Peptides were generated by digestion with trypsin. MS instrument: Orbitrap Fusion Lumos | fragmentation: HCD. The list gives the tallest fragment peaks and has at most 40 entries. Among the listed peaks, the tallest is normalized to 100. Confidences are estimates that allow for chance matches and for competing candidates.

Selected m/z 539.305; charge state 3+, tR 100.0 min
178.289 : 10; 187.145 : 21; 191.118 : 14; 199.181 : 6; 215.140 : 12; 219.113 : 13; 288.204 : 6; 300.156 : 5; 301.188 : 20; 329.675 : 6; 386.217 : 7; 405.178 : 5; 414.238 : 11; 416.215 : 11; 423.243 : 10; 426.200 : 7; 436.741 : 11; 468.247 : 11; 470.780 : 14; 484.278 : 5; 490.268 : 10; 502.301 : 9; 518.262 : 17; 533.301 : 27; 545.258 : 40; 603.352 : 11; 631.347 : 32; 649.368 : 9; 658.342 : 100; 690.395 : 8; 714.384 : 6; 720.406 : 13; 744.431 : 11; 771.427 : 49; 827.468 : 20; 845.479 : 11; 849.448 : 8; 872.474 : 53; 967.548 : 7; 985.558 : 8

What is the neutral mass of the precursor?
1614.893 Da; that is (m/z − 1.00728) times 3.

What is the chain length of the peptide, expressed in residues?
Length: 15 residues.

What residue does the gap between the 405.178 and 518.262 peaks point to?
Measured gap 113.084 versus residue mass 113.084: a match to leucine or isoleucine (L/I).

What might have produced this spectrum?
FAEGILLTLIEDGPK
Confidence: very strong

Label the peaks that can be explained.
187.145 → internal LT-28
191.118 → a2
215.140 → internal LT
219.113 → b2
300.156 → internal EGI
301.188 → y3
329.675 → y6^2+
386.217 → y7^2+
405.178 → b4
416.215 → y4
436.741 → y8^2+
484.278 → y9-18^2+
490.268 → a5
518.262 → b5
533.301 → prec-18^3+
545.258 → y5
603.352 → a6
631.347 → b6
658.342 → y6
690.395 → y13-18^2+
744.431 → b7
771.427 → y7
827.468 → b8-18
845.479 → b8
872.474 → y8
967.548 → y9-18
985.558 → y9